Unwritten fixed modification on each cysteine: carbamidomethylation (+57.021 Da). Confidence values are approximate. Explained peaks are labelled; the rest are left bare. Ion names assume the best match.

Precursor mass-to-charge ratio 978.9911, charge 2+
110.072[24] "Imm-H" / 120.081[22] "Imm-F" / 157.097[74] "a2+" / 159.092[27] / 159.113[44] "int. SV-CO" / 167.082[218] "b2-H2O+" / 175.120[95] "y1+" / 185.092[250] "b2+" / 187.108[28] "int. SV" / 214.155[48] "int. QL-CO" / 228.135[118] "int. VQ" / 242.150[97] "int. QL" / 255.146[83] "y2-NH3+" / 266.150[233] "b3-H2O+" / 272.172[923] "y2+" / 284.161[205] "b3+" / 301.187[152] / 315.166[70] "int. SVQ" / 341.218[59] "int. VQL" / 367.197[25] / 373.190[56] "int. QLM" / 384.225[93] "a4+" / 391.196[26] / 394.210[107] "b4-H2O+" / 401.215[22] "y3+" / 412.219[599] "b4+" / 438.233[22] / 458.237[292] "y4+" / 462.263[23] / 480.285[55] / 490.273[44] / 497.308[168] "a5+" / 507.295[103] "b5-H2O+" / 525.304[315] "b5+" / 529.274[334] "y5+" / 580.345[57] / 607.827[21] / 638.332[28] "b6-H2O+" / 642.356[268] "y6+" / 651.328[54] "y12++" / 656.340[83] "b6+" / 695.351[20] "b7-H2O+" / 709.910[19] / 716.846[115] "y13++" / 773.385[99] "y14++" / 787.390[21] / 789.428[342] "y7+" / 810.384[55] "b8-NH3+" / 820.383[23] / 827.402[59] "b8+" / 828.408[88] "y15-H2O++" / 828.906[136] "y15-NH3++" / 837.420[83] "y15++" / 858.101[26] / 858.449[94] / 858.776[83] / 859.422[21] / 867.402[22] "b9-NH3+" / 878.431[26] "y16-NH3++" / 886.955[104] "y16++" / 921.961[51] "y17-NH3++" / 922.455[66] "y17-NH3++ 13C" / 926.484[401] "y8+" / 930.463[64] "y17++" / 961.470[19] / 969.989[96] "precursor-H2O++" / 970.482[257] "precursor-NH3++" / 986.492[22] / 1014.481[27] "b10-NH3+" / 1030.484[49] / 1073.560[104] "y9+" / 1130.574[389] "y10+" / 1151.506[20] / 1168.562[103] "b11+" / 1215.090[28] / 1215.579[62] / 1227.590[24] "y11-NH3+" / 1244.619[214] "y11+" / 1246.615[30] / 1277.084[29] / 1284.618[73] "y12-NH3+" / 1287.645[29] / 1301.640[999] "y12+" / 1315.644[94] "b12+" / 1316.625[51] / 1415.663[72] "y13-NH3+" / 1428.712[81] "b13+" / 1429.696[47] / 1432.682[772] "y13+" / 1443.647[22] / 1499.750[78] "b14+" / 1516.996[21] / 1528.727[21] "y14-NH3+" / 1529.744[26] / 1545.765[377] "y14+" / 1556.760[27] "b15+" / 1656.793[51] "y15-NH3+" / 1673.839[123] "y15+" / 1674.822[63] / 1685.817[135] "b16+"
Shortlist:
1. PSVQLMGNGFHFLAGEPR (0.99)
Modified residues: none | Calculated monoisotopic mass: 1955.9676 Da | Mass error: +0.0 ppm | Bonds covered: 17 of 17 | Source protein: Complement component C6 (C6, P13671) | Taxon: Homo sapiens | Neutral mass: 1955.968 Da | Order taken from the database: none

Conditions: Source species: Homo sapiens. The experiment used HCD for fragmentation.